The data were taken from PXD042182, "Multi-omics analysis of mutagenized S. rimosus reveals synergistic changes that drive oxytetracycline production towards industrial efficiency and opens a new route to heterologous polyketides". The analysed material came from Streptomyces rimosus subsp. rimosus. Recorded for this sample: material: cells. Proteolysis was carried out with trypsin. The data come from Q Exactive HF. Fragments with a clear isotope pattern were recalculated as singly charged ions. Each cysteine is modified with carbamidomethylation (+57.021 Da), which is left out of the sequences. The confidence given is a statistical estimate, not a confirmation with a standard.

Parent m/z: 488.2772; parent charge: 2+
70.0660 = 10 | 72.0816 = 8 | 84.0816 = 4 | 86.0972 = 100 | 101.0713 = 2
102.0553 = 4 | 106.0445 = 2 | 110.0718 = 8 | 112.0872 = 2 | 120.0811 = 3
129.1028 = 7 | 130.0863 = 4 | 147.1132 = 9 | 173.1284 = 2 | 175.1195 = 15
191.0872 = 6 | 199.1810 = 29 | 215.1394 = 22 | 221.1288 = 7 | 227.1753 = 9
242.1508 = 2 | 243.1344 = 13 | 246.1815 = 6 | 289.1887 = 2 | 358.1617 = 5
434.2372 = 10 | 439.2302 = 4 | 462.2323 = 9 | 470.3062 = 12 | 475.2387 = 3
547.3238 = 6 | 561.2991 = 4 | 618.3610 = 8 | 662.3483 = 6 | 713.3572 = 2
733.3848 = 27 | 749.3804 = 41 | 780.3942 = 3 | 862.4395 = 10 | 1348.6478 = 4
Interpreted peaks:
y1 175.1195
y4 462.2323
y5 561.2991
y6 662.3483
y7 749.3804
b2 227.1753
a2 199.1810
imm. V 72.0816
imm. L/I 86.0972
imm. E 102.0553
imm. R-17 112.0872
Proposed peptides:
- LLSTVSAER: 99%
Precursor error: +0.2 ppm
Matched intensity: 52%
Backbone bonds with an ion: 5 of 8
Species: Streptomyces rimosus
Observed mass: 974.540 Da